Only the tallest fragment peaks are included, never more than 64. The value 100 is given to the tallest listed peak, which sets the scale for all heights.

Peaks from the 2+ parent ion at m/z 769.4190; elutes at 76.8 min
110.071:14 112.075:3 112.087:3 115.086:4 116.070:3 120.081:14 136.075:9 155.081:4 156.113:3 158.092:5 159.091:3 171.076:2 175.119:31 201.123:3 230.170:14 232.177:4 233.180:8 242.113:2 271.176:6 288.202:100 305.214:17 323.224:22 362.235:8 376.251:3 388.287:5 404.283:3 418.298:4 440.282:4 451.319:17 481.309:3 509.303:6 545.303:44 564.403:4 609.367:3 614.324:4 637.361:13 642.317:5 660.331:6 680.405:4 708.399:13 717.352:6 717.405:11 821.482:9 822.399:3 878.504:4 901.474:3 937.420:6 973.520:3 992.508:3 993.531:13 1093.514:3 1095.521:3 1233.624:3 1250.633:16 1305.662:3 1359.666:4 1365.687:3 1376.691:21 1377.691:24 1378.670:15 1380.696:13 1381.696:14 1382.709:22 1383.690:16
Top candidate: [+304.2071]-GFQALGDAADIR
Posterior probability: 0.99
Also possible: none found
Modified residues: a TMTpro tag on the N-terminus | Cleavages seen: 9 of 11 | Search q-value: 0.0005 | Protein: Metalloproteinase inhibitor 1 (TIMP1, P01033) | Residues: 71-82 | Measured neutral mass: 1536.823 Da
Explained peaks:
R-17 immonium	112.087
F immonium	120.081
y1-17	158.092
y1	175.119
y2-17	271.176
y2	288.202
intact tag	305.214
b1	362.235
a2	481.309
b2	509.303
y5	545.303
a3	609.367
b3	637.361
y6-18	642.317
y6	660.331
a4	680.405
b4	708.399
y7	717.352
b5	821.482
b6	878.504
y9	901.474
b7	993.531
b10	1250.633

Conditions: The sample derives from Homo sapiens. Protease: trypsin. Fragment spectra were generated by HCD and measured on Orbitrap Exploris 480.